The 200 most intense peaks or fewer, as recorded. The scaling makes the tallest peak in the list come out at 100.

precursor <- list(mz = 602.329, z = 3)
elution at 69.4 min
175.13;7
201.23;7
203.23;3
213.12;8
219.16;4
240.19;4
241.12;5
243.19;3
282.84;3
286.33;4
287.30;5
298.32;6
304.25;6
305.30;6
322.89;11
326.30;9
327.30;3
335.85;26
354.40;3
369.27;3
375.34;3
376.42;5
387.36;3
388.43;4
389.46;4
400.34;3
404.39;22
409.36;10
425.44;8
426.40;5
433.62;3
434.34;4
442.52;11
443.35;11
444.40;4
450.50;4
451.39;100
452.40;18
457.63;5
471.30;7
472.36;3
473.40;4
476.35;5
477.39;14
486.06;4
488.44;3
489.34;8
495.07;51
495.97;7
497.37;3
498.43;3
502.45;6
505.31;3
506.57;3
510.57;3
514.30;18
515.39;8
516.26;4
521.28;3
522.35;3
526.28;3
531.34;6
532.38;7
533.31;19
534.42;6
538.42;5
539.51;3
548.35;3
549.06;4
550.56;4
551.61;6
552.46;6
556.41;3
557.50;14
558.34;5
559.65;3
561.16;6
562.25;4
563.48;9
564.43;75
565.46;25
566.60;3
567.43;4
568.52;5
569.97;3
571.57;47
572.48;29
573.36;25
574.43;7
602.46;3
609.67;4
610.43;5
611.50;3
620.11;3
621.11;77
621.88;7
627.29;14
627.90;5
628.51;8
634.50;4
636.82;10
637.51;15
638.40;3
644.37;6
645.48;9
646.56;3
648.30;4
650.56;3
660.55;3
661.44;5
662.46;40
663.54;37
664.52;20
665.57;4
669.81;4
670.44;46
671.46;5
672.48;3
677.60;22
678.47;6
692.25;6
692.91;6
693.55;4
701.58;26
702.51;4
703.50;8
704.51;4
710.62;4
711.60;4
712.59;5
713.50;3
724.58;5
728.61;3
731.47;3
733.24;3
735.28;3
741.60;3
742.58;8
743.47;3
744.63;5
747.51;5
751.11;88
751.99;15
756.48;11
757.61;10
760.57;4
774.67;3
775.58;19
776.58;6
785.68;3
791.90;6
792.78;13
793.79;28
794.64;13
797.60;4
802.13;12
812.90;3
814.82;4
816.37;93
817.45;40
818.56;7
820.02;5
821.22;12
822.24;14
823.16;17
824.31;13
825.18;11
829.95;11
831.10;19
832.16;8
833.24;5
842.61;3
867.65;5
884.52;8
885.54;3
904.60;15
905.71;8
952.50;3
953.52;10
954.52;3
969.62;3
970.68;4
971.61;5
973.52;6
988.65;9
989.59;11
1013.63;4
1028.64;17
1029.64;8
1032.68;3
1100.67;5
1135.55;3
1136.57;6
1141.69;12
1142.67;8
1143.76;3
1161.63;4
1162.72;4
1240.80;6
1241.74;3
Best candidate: (itraq8)-VEELEQELARER
Chance of being right: 0.99
Monoisotopic mass: 1803.9633 Da
Share of listed intensity explained: 20%
Cleavages seen: 10 of 11
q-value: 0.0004
From protein: Ubiquitin-like modifier-activating enzyme 5 (Uba5, Q5M7A4)
Location: 12-23
Observed mass: 1803.965 Da
Labelled peaks: 175.13 y1 +R, 304.25 y2 +E, 531.34 y4 +AR, 451.39 y7++ +QEL, 636.82 y10++ +ELE, 701.58 y11++ +E, 404.39 b1 +(itraq8)-V, 533.31 b2 +E, 662.46 b3 +E, 775.58 b4 +L, 904.60 b5 +E, 1032.68 b6 +Q, 1161.63 b7 +E, 816.37 b11++, 514.30 y4-NH3, 534.42 b2 isotope, 776.58 b4 isotope, 905.71 b5 isotope, 1162.72 b7 isotope

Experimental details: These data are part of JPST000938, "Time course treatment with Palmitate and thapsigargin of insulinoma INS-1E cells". This sample is of Rattus rattus origin. Recorded for this sample: material: INS-1E insulinoma cells; strain: INS-1E. The protein sample was treated with trypsin for digestion. Tandem mass spectra were obtained on LTQ Orbitrap Velos by means of CID fragmentation. The fragment scans are low resolution (about ±0.5 m/z).